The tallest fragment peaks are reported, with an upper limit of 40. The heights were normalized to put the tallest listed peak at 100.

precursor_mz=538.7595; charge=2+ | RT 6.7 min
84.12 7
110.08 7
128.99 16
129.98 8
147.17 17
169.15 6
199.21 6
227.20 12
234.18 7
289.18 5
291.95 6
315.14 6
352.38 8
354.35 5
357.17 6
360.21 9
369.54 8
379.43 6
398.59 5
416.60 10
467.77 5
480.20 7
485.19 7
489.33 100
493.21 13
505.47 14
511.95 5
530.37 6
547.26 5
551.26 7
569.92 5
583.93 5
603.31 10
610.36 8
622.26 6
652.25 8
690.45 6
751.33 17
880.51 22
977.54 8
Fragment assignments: {"489.33": "y9^2", "880.51": "y8", "147.17": "y1", "751.33": "y7", "128.99": "y1-H2O", "493.21": "y5", "977.54": "y9", "622.26": "y6", "169.15": "a2"}
Best candidate: VPEEESSTAK
P(correct): 99%
Alternatives: -
Modifications: none
Precursor error: +1.0 ppm
Matched intensity: 49%
Backbone bonds with an ion: 6 of 9
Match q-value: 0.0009
Protein: Molybdenum cofactor biosynthesis protein 1 (MOCS1, Q9NZB8)
Measured neutral mass: 1075.504 Da
Order not shown by the fragments: S6-A9

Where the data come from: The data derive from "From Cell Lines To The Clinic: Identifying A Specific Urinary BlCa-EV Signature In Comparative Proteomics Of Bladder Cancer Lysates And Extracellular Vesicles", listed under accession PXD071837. Source species: Homo sapiens. Cleavage enzyme: trypsin. Which instrument and fragmentation? Orbitrap Eclipse and HCD. Fragment masses are of low resolution, good to about 0.5 m/z.